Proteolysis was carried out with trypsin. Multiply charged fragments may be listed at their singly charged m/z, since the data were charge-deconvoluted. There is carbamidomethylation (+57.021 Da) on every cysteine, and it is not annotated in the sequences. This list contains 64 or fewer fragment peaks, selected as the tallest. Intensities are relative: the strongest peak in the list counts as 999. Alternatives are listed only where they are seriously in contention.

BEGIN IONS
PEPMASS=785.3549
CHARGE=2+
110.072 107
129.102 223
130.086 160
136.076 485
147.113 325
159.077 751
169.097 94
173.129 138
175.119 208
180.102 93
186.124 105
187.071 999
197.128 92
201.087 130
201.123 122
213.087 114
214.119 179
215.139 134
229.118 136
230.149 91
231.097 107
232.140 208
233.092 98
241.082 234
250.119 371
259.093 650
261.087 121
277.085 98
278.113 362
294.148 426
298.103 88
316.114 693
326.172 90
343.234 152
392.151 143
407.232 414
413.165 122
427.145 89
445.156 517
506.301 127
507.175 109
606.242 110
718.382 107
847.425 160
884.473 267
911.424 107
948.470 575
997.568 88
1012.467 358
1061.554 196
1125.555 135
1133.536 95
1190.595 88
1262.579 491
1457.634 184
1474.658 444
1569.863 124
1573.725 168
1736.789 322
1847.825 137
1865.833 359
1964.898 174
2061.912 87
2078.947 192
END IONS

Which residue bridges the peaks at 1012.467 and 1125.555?
Gap: 113.088 | Match: leucine or isoleucine (L/I) | Residue mass: 113.084

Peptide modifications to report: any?
Yes, modified as follows: oxidation on M8 and oxidation on M12.

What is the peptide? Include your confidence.
1) DAEEITEM[Oxidation]EVLM[Oxidation]K (secure)

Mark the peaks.
b2 (187.071); a2 (159.077); b3 (316.114); y8-CH4SO (948.470); b4 (445.156); y2 (294.148); y3 (407.232); y8 (1012.467); y1 (147.113); y1-H2O (129.102); y9-CH4SO (1061.554); y1-NH3 (130.086); y7-CH4SO (847.425); y3-CH4SO (343.234); y9 (1125.555); y4 (506.301); internal TEM[Oxidation]E (507.175); y6-CH4SO (718.382); y7 (911.424); y2-CH4SO (230.149); b4-H2O (427.145); y10-CH4SO (1190.595); b3-H2O (298.103)

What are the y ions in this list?
y1, y2, y3, y4, y7, y8 and y9.

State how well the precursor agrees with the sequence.
The error is +0.2 ppm, given a calculated m/z of 785.3548.